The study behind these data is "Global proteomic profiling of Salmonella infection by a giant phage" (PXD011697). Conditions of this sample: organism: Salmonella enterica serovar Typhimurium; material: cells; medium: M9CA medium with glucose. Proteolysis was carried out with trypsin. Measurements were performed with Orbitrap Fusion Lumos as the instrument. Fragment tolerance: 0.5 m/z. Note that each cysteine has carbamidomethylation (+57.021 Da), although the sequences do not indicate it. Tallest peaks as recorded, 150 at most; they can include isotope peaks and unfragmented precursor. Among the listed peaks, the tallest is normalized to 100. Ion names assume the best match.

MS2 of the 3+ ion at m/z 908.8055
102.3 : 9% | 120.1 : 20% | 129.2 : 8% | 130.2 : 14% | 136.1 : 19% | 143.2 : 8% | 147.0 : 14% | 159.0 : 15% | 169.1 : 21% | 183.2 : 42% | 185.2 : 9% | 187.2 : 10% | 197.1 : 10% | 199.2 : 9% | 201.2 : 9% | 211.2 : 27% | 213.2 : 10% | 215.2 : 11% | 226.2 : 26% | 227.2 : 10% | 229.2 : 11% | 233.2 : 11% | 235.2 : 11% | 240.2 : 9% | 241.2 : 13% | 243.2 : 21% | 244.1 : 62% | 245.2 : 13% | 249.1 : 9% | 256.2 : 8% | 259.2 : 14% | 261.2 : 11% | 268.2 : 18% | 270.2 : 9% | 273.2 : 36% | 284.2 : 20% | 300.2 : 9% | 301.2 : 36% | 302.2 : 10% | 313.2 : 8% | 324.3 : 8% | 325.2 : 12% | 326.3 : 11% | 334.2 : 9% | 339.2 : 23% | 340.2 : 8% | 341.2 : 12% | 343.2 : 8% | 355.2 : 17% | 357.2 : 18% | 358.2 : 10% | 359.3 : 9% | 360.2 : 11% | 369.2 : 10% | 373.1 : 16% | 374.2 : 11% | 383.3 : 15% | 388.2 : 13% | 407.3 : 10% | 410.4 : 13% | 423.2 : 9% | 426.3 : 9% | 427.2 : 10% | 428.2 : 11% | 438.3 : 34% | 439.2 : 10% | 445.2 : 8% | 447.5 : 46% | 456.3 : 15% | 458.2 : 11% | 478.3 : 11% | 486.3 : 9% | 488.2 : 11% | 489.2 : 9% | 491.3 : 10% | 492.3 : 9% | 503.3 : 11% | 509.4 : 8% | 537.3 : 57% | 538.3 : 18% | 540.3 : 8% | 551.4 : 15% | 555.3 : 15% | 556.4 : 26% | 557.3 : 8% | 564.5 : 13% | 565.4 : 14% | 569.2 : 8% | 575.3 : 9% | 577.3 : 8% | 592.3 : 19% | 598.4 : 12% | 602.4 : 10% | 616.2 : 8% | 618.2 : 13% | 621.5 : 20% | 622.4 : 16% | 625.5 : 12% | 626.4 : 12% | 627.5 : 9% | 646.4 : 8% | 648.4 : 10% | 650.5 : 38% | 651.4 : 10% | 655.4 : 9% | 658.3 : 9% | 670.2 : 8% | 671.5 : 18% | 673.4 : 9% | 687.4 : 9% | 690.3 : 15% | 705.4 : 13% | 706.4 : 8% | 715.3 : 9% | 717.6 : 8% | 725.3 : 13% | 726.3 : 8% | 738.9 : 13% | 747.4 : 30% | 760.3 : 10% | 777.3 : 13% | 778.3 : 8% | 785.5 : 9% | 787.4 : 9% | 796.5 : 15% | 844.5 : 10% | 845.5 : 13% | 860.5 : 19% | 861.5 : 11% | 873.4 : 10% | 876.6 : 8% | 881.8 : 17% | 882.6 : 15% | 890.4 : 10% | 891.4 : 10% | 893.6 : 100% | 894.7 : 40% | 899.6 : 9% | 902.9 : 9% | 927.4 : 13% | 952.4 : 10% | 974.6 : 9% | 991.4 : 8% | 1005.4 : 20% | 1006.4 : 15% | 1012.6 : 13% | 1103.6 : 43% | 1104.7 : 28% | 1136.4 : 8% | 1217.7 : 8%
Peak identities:
147.0,y1+ +K
244.1,y2+ +P
357.2,y3+ +I
456.3,y4+ +V
555.3,y5+ +V
626.4,y6+ +A
796.5,y8+ +AV
893.6,y9+ +P
447.5,y9++
1103.6,y11+ +PL
1217.7,y12+ +N
974.6,y18++
301.2,b2+ +NW
388.2,b3+ +S
445.2,b4+ +G
592.3,b5+ +F
777.3,b8+ +GGA
890.4,b9+ +L
1005.4,b10+ +D
1136.4,b11+ +M
226.2,y2-H2O+
339.2,y3-H2O+
438.3,y4-H2O+
537.3,y5-H2O+
876.6,y9-NH3+
427.2,b4-H2O+
760.3,b8-NH3+
873.4,b9-NH3+
273.2,a2+
120.1,Imm-F
159.0,Imm-W
439.2,y4-H2O+ isotope
778.3,b8+ isotope
894.7,y9+ isotope
1006.4,b10+ isotope
1104.7,y11+ isotope
Matches:
1. NWSGFGGALDMLEENPLPAVAVVIPK [99%]
Molecular formula: C125H194N30O36S | Calculated monoisotopic mass: 2723.3993 Da | Precursor mass error: -1.7 ppm | Measured neutral mass: 2723.395 Da | Order not shown by the fragments: N1-W2, G6-A8, L12-E14, P16-L17, A19-V20